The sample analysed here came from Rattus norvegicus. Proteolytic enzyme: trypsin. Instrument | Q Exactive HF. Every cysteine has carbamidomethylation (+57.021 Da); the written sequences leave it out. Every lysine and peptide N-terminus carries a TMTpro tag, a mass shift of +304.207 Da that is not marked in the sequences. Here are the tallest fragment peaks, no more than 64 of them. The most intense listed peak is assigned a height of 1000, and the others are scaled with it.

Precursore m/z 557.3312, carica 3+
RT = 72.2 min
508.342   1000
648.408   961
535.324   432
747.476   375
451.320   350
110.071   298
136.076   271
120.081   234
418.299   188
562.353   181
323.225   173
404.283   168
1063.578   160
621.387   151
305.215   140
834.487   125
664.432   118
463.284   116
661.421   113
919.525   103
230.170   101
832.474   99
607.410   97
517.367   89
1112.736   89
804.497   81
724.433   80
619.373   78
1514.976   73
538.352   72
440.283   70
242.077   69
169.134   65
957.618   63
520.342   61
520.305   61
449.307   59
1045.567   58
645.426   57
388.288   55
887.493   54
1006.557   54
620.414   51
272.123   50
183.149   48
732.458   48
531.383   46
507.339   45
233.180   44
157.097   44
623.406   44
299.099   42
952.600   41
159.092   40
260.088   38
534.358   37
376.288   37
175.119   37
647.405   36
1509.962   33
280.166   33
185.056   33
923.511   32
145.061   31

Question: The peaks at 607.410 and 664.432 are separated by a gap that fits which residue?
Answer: The spacing of 57.022 matches glycine (G), whose residue mass is 57.021.

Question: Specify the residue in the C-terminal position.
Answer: Lysine (K).

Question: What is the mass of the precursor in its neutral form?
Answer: 1668.972 Da, i.e. (m/z − 1.00728) × 3.

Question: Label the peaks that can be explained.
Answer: 451.320 is y1 +K | 508.342 is y2 +G | 607.410 is y3 +V | 664.432 is y4 +G | 923.511 is y7 +GDS | 404.283 is b1 +V | 535.324 is b2 +M | 648.408 is b3 +L | 747.476 is b4 +V | 804.497 is b5 +G | 919.525 is b6 +D | 1006.557 is b7 +S | 1063.578 is b8 +G | 647.405 is y4-NH3 | 1045.567 is b8-H2O | 376.288 is a1 | 620.414 is a3 | 145.061 is internal SG | 157.097 is internal VG | 242.077 is internal GDS-H2O | 260.088 is internal GDS | 272.123 is internal VGD | 305.215 is cleaved tag

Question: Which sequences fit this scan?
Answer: VMLVGDSGVGK, very high

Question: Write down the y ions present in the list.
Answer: y1, y2, y3, y4 and y7.